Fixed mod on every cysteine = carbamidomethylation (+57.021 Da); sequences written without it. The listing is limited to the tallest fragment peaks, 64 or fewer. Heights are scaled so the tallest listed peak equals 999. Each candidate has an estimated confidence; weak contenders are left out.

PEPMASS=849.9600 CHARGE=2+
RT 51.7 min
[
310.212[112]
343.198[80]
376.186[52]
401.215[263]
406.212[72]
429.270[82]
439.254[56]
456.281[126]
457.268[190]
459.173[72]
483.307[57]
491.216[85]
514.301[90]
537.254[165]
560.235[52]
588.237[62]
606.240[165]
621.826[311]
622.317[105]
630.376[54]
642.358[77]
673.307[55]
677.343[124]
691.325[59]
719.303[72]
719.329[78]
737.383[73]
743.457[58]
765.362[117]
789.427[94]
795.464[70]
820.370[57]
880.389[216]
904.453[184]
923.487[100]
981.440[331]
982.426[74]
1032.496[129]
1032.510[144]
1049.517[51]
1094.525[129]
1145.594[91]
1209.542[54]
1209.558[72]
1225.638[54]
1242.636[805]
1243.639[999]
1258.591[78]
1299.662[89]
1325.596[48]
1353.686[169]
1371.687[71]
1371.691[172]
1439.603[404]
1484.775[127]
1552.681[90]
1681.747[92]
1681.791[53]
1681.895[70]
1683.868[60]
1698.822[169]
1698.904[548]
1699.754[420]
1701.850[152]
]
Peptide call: ITLQ(deam)PIQDFQLPER
Assignment confidence: secure
Mods: deamidation on Q4
Chemical formula: C77H123N19O24
Share of listed intensity explained: 50%
Protein match: 3-phosphoshikimate 1-carboxyvinyltransferase (D1632_18055, A0A3M7L8B6)
Organism: Chryseobacterium nematophagum
Neutral mass: 1697.905 Da
Order not shown by the fragments: I1-T2, P12-R14
Annotation: 401.22: y(3) | 514.30: y(4) | 642.36: y(5) | 789.43: y(6) | 904.45: y(7) | 1032.51: y(8) | 1145.59: y(9) | 1242.64: y(10) | 621.83: y(10)^2 | 1371.69: y(11) | 1484.78: y(12) | 457.27: b(4) | 795.46: b(7) | 1353.69: y(11)-H2O | 677.34: y(11)-H2O^2 | 310.21: b(3)-H2O | 439.25: b(4)-H2O | 429.27: a(4) | 1698.90: precursor | 1243.64: y(10) isotope

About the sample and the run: In terms of species, the sample is from Chryseobacterium nematophagum. Sample conditions: material: culture supernatant (secreted proteins); time: overnight culture; extract: TCA precipitation. Proteins were subjected to digestion with trypsin. Analysis was carried out on timsTOF HT.